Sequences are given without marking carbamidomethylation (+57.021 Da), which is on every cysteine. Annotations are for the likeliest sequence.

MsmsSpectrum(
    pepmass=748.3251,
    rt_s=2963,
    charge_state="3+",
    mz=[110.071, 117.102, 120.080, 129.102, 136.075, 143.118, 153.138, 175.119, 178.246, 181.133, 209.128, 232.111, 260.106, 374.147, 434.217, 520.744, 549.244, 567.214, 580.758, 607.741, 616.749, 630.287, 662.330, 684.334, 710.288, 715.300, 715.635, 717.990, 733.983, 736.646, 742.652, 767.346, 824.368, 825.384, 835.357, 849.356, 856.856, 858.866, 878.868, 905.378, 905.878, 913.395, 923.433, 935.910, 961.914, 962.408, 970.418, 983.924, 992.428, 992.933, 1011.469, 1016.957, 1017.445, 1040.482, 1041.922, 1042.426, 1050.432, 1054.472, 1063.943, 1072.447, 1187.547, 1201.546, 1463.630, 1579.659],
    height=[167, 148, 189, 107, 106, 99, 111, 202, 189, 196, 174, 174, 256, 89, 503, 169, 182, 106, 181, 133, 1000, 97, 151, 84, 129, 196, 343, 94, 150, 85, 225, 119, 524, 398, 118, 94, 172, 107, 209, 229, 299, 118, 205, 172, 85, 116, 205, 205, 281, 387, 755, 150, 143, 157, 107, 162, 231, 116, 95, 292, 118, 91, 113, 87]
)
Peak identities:
y_7	1011.469
y_3	434.217
y_6	825.384
y_15^2 M+1	992.933
y_16^3 M+1	715.635
y_16^2	1072.447
y_15^2	992.428
b_2	260.106
p-17^3	742.652
y_13^2	878.868
y_15-17^2	983.924
y_1	175.119
y_16^3	715.300
y_4	549.244
a_2	232.111
y_5	662.330
y_12^2	835.357
imm(Y)	136.075
y_16-17^2	1063.943
b_3	374.147
Candidate: VCNLSYLQTDWYIDQMR plus a calcium ion in place of two protons (+37.947 Da), site not determined, probable
Precursor neutral mass: 2241.953 Da

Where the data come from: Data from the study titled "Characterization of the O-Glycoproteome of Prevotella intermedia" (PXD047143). Species of origin: Prevotella intermedia ATCC 25611 = DSM 20706. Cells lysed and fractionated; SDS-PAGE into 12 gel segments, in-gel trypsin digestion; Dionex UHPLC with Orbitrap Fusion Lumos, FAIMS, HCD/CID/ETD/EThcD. Sample details: strain: ATCC 25611. enzyme=trypsin. Analysis was carried out on Orbitrap Fusion Lumos.